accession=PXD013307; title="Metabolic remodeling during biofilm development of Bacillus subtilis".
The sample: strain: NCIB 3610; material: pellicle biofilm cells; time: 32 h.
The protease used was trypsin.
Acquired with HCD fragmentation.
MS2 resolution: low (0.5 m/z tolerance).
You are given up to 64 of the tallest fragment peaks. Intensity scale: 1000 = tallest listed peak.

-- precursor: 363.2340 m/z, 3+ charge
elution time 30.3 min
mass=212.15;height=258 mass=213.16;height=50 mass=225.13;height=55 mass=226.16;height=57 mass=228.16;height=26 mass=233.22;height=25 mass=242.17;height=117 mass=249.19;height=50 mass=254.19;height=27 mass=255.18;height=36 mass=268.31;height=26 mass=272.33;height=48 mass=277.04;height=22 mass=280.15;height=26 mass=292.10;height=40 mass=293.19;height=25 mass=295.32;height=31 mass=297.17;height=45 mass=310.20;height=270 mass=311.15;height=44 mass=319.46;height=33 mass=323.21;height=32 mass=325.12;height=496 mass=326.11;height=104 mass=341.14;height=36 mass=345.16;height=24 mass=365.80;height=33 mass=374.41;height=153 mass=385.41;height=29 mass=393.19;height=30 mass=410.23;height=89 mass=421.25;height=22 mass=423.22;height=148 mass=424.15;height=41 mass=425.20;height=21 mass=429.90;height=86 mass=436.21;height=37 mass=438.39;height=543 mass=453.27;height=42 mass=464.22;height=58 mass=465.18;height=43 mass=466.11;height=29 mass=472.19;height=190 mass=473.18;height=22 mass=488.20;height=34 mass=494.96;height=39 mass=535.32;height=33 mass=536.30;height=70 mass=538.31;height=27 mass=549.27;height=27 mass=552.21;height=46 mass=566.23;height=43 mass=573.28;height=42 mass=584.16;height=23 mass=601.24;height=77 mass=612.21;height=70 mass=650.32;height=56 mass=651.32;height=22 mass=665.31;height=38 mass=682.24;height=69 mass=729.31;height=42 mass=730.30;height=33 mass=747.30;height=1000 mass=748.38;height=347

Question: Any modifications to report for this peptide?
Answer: None.

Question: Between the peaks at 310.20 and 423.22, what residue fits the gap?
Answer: The distance between the peaks is 113.02, which fits the residue mass of leucine or isoleucine (L/I), 113.08.

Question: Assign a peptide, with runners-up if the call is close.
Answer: VLKPNIIYK
ID confidence: almost certain

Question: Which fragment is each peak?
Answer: y2 = 310.20, y3 = 423.22, y3^2 = 212.15, y4 = 536.30, y5 = 650.32, y6 = 747.30, y6^2 = 374.41, b3 = 341.14, b6 = 665.31, y7^2 or b4 = 438.39, y3 13C = 424.15, y5 13C = 651.32, y6 13C = 748.38